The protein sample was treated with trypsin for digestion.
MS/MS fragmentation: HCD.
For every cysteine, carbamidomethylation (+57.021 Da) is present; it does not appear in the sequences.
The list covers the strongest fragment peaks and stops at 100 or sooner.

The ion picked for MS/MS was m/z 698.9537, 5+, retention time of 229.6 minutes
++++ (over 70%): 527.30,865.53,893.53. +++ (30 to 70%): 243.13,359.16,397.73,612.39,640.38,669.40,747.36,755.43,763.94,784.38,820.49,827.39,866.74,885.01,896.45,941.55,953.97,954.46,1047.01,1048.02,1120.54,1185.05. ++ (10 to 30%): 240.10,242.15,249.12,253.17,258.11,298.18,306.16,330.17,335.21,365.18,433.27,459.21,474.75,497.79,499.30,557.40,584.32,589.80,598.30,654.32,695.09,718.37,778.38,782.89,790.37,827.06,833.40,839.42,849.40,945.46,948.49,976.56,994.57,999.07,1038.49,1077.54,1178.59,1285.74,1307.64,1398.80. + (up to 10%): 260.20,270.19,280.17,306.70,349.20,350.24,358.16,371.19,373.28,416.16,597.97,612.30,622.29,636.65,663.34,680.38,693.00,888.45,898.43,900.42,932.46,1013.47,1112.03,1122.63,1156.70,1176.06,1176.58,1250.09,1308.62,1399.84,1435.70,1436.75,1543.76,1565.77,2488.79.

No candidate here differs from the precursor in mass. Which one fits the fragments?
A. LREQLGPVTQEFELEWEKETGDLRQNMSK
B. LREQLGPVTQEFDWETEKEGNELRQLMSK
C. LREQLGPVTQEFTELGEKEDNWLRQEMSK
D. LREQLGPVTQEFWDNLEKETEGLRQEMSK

D: LREQLGPVTQEFWDNLEKETEGLRQEMSK. Totals of matched b and y ions: 16 for A, 19 for B, 19 for C and 32 for D.

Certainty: very high
Fragment assignments: 240.10 [EQ-H2O internal] | 242.15 [QL internal] | 243.13 [LE internal] | 253.17 [b2-NH3] | 258.11 [EQ internal] | 270.19 [b2] | 280.17 [PVT-H2O internal] | 298.18 [PVT internal] | 349.20 [b6++] | 359.16 [TQE internal] | 365.18 [y3] | 371.19 [EQL internal] | 397.73 [b7++] | 416.16 [WDN internal] | 474.75 [y8++] | 497.79 [b9++] | 499.30 [a4] | 527.30 [b4] | 589.80 [y10++] | 597.97 [y15+++] | 622.29 [y5] | 640.38 [b5] | 654.32 [y11++] | 680.38 [b6-NH3] | 718.37 [y12++] | 747.36 [y18+++] | 778.38 [y6] | 782.89 [y13++] | 790.37 [y19+++] | 839.42 [y14++] | 865.53 [a8] | 866.74 [y21+++] | 893.53 [b8] | 896.45 [y15++] | 898.43 [b15-H2O++] | 945.46 [y16-NH3++] | 948.49 [y8] | 953.97 [y16++] | 976.56 [b9-H2O] | 994.57 [b9] | 1038.49 [y17-NH3++] | 1047.01 [y17++] | 1077.54 [y9] | 1112.03 [y18-NH3++] | 1120.54 [y18++] | 1122.63 [b10] | 1176.06 [y19-H2O++] | 1178.59 [y10] | 1185.05 [y19++] | 1307.64 [y11] | 1435.70 [y12]